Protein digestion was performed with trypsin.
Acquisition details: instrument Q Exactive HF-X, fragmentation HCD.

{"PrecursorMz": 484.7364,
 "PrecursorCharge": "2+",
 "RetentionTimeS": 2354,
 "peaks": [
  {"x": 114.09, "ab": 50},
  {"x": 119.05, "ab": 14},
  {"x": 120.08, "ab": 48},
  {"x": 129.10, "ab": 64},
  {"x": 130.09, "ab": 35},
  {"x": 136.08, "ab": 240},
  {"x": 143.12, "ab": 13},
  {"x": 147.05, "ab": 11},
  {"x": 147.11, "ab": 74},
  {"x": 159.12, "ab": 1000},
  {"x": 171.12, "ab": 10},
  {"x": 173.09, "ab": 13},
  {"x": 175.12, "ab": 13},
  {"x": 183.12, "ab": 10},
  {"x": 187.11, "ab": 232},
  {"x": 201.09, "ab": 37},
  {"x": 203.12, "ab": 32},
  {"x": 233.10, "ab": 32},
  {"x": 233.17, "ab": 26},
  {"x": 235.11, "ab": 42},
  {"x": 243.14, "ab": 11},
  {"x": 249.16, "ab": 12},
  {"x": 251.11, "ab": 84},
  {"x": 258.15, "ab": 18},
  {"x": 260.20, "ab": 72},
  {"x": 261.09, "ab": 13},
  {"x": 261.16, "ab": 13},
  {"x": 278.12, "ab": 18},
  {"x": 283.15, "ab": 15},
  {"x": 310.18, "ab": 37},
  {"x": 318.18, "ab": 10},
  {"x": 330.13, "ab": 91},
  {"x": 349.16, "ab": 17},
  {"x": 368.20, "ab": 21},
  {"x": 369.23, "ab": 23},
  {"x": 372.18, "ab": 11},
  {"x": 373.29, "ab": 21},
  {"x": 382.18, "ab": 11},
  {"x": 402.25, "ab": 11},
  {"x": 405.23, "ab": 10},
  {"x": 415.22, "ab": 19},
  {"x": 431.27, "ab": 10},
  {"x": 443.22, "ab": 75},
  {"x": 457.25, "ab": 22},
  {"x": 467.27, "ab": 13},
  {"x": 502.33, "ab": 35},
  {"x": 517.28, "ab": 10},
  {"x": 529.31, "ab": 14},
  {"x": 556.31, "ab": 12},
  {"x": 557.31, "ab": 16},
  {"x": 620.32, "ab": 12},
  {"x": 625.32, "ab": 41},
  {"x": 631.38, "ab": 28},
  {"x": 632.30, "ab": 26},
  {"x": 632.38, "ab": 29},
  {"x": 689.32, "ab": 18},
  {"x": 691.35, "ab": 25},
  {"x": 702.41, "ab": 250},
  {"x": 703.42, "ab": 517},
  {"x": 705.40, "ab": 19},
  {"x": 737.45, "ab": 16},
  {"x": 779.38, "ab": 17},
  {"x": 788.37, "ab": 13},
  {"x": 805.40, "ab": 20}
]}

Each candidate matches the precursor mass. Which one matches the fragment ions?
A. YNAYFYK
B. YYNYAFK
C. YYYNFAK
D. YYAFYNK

Best fit: A

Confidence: 0.99
Marked peaks: 147.11 y1, 310.18 y2, 457.25 y3, 620.32 y4, 691.35 y5, 805.40 y6, 278.12 b2, 349.16 b3, 129.10 y1-H2O, 130.09 y1-NH3, 788.37 y6-NH3, 261.09 b2-NH3, 120.08 immonium F, 136.08 immonium Y